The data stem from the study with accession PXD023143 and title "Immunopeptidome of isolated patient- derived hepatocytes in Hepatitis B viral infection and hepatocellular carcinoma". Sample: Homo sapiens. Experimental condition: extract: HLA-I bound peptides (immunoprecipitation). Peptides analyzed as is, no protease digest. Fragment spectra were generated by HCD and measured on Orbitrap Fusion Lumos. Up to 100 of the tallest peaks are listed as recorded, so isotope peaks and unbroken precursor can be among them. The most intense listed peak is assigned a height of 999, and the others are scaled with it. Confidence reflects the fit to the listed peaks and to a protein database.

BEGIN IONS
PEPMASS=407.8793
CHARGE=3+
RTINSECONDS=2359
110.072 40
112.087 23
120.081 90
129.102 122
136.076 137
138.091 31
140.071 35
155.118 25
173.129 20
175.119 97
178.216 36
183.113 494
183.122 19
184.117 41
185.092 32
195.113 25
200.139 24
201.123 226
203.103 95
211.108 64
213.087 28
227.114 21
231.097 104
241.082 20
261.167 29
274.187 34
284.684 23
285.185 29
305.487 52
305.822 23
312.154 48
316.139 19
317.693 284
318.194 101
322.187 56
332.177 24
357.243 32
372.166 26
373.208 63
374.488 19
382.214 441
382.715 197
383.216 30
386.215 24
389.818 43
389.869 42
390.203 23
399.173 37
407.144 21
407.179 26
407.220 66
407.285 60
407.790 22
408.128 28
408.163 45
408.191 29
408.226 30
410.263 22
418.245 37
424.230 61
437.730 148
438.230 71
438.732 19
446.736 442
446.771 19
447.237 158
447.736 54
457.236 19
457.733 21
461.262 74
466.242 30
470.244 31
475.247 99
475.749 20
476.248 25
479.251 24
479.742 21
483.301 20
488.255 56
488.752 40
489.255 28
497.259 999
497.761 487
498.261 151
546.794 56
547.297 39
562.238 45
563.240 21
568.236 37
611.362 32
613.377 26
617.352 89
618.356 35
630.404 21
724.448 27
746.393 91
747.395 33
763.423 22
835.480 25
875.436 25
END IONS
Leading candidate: EVTEEGVRFR (secure)
Calculated monoisotopic mass: 1220.6149 Da
Precursor mass error: +0.9 ppm
Bonds covered: 7 of 9
Taxon: Homo sapiens
Measured neutral mass: 1220.616 Da
Order taken from the database: G6-R8
Explained peaks: 175.12 -> y1 +R; 322.19 -> y2 +F; 317.69 -> y5^2 +GVR; 763.42 -> y6 +E; 382.21 -> y6^2; 446.74 -> y7^2 +E; 497.26 -> y8^2 +T; 546.79 -> y9^2 +V; 461.26 -> y3-NH3; 617.35 -> y5-NH3; 746.39 -> y6-NH3; 373.21 -> y6-H2O^2; 875.44 -> y7-NH3; 437.73 -> y7-H2O^2; 488.26 -> y8-H2O^2; 211.11 -> b2-H2O; 312.15 -> b3-H2O; 201.12 -> a2; 203.10 -> internal TE-CO; 213.09 -> internal TE-H2O; 231.10 -> internal TE; 112.09 -> imm(R-NH3); 120.08 -> imm(F); 318.19 -> y5^2 isotope; 382.72 -> y6^2 isotope; 383.22 -> y6^2 2nd isotope; 438.23 -> y7-H2O^2 isotope; 438.73 -> y7-H2O^2 2nd isotope; 447.24 -> y7^2 isotope; 447.74 -> y7^2 2nd isotope; 488.75 -> y8-H2O^2 isotope; 489.26 -> y8-H2O^2 2nd isotope; 497.76 -> y8^2 isotope; 498.26 -> y8^2 2nd isotope; 547.30 -> y9^2 isotope; 618.36 -> y5-NH3 isotope; 747.40 -> y6-NH3 isotope